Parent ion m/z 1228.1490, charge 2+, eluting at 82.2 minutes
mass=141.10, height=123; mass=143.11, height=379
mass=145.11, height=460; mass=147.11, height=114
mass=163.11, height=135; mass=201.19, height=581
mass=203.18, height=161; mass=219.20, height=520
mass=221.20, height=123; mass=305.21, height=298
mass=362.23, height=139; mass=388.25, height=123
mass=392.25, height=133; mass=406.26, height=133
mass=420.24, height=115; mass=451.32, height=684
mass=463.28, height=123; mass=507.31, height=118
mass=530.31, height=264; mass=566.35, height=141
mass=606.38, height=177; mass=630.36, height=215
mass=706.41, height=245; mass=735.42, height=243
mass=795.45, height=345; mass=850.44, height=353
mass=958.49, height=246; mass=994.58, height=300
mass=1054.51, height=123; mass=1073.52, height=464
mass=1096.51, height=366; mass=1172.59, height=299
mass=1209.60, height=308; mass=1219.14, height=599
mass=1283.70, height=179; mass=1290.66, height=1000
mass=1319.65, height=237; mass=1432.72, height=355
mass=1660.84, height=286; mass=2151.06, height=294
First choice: (+304.21)-SSLNHDDVFILDTQDK(+304.21) (almost certain)
Precursor error: -0.7 ppm | Backbone bonds with an ion: 10 of 15 | Residues the ladder does not order: S2-N4, H5-D6, L11-D12, T13-Q14
Peak assignments: 305.21 tag ion | 392.25 b1 | 451.32 y1 | 566.35 y2 | 706.41 b4 | 795.45 y4 | 958.49 b6 | 1073.52 b7 | 1172.59 b8 | 1219.14 precursor-H2O++ | 1283.70 y8 | 1319.65 b9 | 1432.72 b10 | 1660.84 b12

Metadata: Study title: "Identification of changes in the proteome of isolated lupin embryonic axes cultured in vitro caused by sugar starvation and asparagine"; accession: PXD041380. The study's record names Lupinus albus and Lupinus mutabilis. Sample details: material: embryonic axes; time: 96 h in vitro culture; medium: Heller medium. The enzyme used for digestion was trypsin. The data come from Q Exactive.